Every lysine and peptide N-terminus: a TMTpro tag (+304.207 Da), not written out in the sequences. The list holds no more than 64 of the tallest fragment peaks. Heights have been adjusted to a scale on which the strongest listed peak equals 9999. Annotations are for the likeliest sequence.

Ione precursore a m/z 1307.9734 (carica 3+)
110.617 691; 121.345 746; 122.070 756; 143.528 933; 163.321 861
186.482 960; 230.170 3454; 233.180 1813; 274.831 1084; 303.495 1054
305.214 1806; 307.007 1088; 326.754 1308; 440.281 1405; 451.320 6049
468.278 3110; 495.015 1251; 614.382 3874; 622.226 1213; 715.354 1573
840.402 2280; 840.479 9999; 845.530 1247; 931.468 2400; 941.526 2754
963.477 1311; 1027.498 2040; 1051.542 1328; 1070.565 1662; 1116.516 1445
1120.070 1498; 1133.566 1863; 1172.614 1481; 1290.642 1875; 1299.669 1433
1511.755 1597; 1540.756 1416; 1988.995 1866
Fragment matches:
* 305.214 = intact tag
* 440.281 = a1
* 451.320 = y1
* 468.278 = b1
* 614.382 = y2
* 840.402 = b4
* 840.479 = y4
* 941.526 = y5
* 1070.565 = y6
* 1116.516 = b6
* 1299.669 = y8
* 1988.995 = b11-64
Candidate: YQEDFENM(ox)KDQIYFM(ox)QTETPEYK (fairly confident)
Molecular formula: C157[13C]21H264N32[15N]6O56S2; Calculated monoisotopic mass: 3920.8946 Da; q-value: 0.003; Observed mass: 3920.898 Da; Stretches of unproven order: Q2-D4, F5-E6, N7-M15, Q16-T17, P20-E21

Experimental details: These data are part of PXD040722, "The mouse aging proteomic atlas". Sample origin: Mus musculus. Conditions of this sample: strain: C57BL/6J; genotype: wild type; mixed in run: ages 6, 15, 24 and 30 months. The proteins underwent trypsin digestion. What were the spectra measured on? Orbitrap Fusion Lumos.